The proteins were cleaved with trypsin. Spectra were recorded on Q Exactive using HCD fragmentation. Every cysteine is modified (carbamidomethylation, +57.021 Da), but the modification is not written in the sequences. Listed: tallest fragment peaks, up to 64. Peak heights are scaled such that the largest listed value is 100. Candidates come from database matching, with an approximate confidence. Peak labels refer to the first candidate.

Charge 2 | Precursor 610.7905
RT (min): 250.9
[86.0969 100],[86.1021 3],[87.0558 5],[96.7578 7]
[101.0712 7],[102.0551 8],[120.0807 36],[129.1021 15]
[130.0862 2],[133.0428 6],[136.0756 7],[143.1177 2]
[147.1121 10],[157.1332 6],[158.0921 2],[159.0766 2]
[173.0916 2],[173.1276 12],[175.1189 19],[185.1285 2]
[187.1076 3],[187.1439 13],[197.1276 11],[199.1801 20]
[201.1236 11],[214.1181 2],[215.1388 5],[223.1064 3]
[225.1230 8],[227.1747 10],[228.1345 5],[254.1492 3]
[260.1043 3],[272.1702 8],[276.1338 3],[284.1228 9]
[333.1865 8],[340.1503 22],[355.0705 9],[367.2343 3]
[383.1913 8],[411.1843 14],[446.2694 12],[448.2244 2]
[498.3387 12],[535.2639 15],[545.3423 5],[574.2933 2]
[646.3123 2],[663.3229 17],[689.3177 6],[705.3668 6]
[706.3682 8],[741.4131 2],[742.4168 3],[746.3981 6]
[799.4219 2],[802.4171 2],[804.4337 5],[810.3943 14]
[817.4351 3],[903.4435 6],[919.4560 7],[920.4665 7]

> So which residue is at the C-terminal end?
R (arginine).

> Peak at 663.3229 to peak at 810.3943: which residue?
For a gap of 147.0714, the match is phenylalanine (F), with residue mass 147.0684.

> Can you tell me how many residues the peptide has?
A total of 10 residues.

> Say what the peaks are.
86.0969 immonium L/I, 101.0712 immonium Q, 120.0807 immonium F, 133.0428 immonium C(cam), 158.0921 y1-17, 175.1189 y1, 197.1276 a2, 225.1230 b2, 276.1338 int FQ, 340.1503 b3, 383.1913 a4, 411.1843 b4, 535.2639 y4, 663.3229 y5, 810.3943 y6

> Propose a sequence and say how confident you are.
[Gln->pyro-Glu]-QIDAFQSCLR - 99%